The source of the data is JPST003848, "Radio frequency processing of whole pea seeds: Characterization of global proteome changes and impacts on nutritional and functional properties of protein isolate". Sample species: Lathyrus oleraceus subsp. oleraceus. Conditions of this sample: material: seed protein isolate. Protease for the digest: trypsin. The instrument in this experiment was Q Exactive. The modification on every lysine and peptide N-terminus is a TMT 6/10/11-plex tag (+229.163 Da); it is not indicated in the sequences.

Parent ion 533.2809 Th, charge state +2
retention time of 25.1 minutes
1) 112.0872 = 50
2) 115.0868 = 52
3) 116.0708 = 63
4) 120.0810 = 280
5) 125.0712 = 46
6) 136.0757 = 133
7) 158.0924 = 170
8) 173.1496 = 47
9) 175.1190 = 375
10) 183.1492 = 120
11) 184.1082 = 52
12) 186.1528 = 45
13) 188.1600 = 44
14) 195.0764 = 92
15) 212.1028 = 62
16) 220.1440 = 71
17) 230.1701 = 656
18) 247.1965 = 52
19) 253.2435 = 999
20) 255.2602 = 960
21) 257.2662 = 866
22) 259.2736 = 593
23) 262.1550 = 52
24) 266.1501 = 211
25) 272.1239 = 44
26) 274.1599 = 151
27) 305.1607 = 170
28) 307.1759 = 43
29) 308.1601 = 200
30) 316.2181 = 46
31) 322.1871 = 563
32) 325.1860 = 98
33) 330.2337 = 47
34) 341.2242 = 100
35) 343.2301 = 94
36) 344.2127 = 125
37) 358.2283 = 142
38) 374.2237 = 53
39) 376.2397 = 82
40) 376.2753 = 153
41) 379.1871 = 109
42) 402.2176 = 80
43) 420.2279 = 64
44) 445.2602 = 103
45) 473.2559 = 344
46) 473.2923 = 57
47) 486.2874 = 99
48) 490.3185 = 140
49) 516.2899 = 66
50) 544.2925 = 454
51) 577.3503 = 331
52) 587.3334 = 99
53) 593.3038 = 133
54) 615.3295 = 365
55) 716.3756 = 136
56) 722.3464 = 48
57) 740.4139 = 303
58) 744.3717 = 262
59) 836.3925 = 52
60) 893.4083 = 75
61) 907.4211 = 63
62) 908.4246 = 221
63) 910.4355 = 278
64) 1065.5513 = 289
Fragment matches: 175.1190 = y_1 | 322.1871 = y_2 | 593.3038 = y_5 | 722.3464 = y_6 | 344.2127 = b_1 | 473.2559 = b_2 | 544.2925 = b_3 | 615.3295 = b_4 | 744.3717 = b_5 | 158.0924 = y_1-NH3 | 305.1607 = y_2-NH3 | 316.2181 = a_1 | 445.2602 = a_2 | 587.3334 = a_4 | 716.3756 = a_5 | 1065.5513 = parent | 272.1239 = internal EAA | 112.0872 = imm(R-NH3) | 120.0810 = imm(F) | 230.1701 = tag ion
Possible identities:
#1 NEAAEFR (confidence 99%)
Mass error: +1.8 ppm
Explained intensity: 38%
Bond coverage: 6 of 6
From protein: Proteasome subunit alpha type (KIW84_013565, A0A9D5BKT1)
Position in protein: 96-102
Organism: Pisum sativum
Order not fixed by the main ion series: none